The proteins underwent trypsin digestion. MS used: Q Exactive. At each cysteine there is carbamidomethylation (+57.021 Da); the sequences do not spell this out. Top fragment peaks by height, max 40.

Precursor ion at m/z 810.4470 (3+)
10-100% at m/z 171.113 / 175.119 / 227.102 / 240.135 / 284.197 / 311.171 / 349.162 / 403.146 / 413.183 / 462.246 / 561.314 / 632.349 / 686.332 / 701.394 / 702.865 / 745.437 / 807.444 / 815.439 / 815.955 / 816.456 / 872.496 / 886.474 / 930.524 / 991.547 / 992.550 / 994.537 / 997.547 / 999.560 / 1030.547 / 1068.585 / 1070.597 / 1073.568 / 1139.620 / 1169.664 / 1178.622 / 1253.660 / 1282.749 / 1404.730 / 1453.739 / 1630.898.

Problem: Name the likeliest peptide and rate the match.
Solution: LGLSADEIPGGHLVALANPSAVTAR - 0.99

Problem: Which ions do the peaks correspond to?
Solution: 171.113 [b(2)] | 175.119 [y(1)] | 284.197 [b(3)] | 349.162 [internal PGGH] | 403.146 [internal SADE] | 462.246 [internal PGGHL] | 561.314 [internal PGGHLV] | 686.332 [b(7)] | 701.394 [y(7)] | 807.444 [y(17)-NH3++] | 815.439 [y(8)] | 815.955 [y(17)++] | 816.456 [y(17)++ iso1] | 872.496 [y(18)++] | 886.474 [y(9)] | 994.537 [y(20)++] | 999.560 [y(10)] | 1070.597 [y(11)] | 1073.568 [y(22)++] | 1169.664 [y(12)] | 1282.749 [y(13)] | 1630.898 [y(17)]

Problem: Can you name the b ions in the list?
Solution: b2, b3 and b7.

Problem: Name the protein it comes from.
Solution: AB hydrolase-1 domain-containing protein (FRAAL6818, Q0RAU9), residues 226 to 250.